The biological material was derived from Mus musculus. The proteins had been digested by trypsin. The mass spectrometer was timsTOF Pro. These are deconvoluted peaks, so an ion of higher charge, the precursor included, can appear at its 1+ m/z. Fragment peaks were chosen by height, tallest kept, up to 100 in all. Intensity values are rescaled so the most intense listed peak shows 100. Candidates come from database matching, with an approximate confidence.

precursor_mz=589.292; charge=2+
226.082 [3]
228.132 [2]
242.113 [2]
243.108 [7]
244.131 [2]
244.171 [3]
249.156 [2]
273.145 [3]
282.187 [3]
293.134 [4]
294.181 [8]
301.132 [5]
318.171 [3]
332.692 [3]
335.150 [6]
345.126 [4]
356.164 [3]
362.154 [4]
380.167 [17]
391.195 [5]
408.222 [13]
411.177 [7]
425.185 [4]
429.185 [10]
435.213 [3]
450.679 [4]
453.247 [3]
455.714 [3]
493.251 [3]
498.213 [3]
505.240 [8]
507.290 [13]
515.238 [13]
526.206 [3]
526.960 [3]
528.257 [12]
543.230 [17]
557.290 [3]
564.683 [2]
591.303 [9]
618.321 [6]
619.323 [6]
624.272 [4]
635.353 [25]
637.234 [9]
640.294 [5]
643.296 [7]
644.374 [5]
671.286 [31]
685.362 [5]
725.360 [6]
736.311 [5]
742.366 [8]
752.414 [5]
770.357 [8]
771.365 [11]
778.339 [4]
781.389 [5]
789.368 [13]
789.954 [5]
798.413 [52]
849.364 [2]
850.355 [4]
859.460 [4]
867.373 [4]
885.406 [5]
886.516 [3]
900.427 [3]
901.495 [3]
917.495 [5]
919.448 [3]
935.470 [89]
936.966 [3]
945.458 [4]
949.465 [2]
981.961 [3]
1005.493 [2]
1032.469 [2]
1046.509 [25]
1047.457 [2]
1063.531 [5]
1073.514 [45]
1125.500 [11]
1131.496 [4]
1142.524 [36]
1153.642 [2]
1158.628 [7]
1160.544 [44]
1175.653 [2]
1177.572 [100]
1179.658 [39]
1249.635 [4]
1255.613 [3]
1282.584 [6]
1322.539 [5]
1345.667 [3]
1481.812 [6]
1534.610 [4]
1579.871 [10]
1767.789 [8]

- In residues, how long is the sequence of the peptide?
  Residue count: 9.

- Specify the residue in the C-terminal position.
  That is lysine (K).

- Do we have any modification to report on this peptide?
  None to report.

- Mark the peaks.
  226.082 b2-17
243.108 b2
294.181 y2
362.154 b3-18
380.167 b3
391.195 y3-17
408.222 y3
429.185 internal-QHY
505.240 internal-YQVN
507.290 y4
515.238 a4
526.206 b4-17
528.257 internal-HYQV
543.230 b4
618.321 y5-17
635.353 y5
643.296 a5
671.286 b5
742.366 a6
770.357 b6
781.389 y6-17
798.413 y6
867.373 b7-17
935.470 y7
1046.509 y8-17
1063.531 y8
1177.572 precursor

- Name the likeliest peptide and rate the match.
  NQHYQVNFK, secure, 99%